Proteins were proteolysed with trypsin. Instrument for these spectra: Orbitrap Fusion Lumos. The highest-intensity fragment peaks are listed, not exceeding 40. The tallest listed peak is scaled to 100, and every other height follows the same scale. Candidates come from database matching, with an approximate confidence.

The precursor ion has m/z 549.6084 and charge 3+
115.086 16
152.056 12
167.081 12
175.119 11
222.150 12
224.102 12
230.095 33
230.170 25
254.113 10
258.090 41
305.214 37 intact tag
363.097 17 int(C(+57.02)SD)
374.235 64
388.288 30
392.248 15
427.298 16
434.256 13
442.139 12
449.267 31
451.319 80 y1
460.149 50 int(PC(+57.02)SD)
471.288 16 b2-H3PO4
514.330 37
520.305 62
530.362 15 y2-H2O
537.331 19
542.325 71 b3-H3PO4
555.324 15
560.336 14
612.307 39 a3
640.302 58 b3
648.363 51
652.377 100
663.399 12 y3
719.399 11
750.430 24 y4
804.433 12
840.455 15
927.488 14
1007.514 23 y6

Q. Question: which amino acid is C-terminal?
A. K, lysine.

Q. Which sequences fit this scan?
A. {"(+304.21)-S(+79.97)PAPC(+57.02)SDPK(+304.21)": "firm"}

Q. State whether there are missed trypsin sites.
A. There are none.